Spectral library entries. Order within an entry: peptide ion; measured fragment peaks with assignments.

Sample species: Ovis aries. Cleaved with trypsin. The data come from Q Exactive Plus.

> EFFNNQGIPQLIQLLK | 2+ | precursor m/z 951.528
(131.117 96);
(131.695 82);
(136.075 999);
(138.055 124);
(147.113 319) y1;
(159.091 292);
(173.128 152);
(175.119 243);
(183.149 140);
(184.073 213);
(185.092 136);
(185.164 138);
(187.107 95);
(191.870 85);
(199.179 121);
(201.123 138);
(209.104 113);
(211.144 129);
(212.104 111);
(215.139 162);
(221.326 130);
(226.118 341);
(227.175 121);
(231.115 165);
(233.128 177);
(240.133 129);
(242.150 158);
(244.092 177);
(249.123 388) a2;
(249.410 100);
(258.109 121);
(260.196 148) y2;
(261.123 181);
(262.121 302);
(265.116 128);
(274.122 115);
(276.063 118);
(277.118 335) b2;
(283.143 127);
(284.137 116);
(305.062 99);
(317.852 107);
(339.203 544);
(355.236 165);
(359.136 133);
(373.282 130) y3;
(393.185 126);
(406.173 176) b3-H2O;
(424.291 134);
(452.286 367);
(494.269 148);
(501.339 366) y4;
(543.800 137);
(563.897 208);
(563.964 270);
(564.042 332);
(564.138 274);
(564.244 224);
(564.370 226);
(564.495 164);
(564.675 153);
(564.882 104);
(571.218 129);
(580.346 408);
(582.075 103);
(614.424 184) y5;
(617.238 113);
(664.370 148);
(693.434 492);
(694.426 160);
(714.360 124);
(741.337 164);
(762.828 271);
(763.309 147) b6-NH3;
(802.314 155);
(806.522 157);
(820.330 226) b7-NH3;
(824.379 119);
(855.368 222);
(917.413 199);
(923.422 127);
(934.457 161);
(953.456 160);
(970.402 154);
(989.544 296);
(1065.692 168) y9;
(1081.449 165);
(1083.480 238);
(1098.508 115);
(1122.719 342) y10;
(1187.594 131);
(1233.753 186) y11-NH3;
(1310.585 169);
(1483.684 153);
(1734.839 150)
Probability correct: 99%